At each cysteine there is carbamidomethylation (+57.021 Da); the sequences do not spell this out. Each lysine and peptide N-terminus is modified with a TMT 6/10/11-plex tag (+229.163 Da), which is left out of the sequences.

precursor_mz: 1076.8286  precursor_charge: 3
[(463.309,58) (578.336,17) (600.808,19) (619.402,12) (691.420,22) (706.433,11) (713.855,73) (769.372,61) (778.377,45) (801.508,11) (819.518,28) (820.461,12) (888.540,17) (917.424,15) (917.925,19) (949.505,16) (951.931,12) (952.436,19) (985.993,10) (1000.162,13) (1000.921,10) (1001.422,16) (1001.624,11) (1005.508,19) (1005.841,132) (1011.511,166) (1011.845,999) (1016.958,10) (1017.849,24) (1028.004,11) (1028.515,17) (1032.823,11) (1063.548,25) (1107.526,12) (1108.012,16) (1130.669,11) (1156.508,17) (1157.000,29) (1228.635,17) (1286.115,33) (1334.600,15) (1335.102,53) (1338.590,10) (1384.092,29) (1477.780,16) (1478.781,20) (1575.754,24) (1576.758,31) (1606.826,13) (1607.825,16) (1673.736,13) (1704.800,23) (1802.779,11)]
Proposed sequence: LLYSIS[+79.9663]LES[+79.9663]YDEPEHNEELDSK (98%)
Modified residues: phosphorylation on S6 and phosphorylation on S9
Elemental formula: C130[13C]8H214N28[15N]2O54P2
Precursor error: +1.0 ppm
Cleavages seen: 14 of 21
From protein: START domain-containing protein (PF3D7_0911100, Q8I341)
Location: 1143-1164
Species: Plasmodium falciparum
Order not shown by the fragments: L1-Y3, S6-E8, Y10-D11, P13-E14, S21-K22
Marked peaks:
- y2, 463.31
- y3, 578.34
- y4, 691.42
- y5, 820.46
- y6, 949.51
- y7, 1063.55
- y8(2+), 600.81
- y10(2+), 713.86
- y11(2+), 778.38
- y13(2+), 917.42
- y14(2+), 1000.92
- b3, 619.40
- b4, 706.43
- b5, 819.52
- b8, 1228.64
- b11, 1673.74
- b12, 1802.78
- y11-H2O(2+), 769.37
- y14-H3PO4(2+), 951.93
- b5-H2O, 801.51
- b6-H3PO4, 888.54
- b7-H3PO4, 1001.62
- b8-H3PO4, 1130.67
- b11-H3PO4, 1575.75
- b12-H3PO4, 1704.80
- b20-H3PO4(2+), 1334.60
- y13(2+) 13C, 917.93
- y14-H3PO4(2+) 13C, 952.44
- y14(2+) 13C, 1001.42
- b11-H3PO4 13C, 1576.76

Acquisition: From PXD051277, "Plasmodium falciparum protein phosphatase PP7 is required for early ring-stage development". Biological source: Plasmodium falciparum 3D7. Conditions of this sample: strain: 3D7 DiCre PP7-HA:loxP; material: schizonts (saponin-lysed parasite pellet); medium: RPMI 1640 with Albumax II in human erythrocytes; extract: SMOAC phosphopeptide enrichment, basic reversed-phase fractionation; tmt channels: vehicle (DMSO) vs rapamycin-induced PP7 disruption, 5 each; fraction: fraction 4. The proteins were cleaved with trypsin. MS instrument: Orbitrap Eclipse | fragmentation: CID.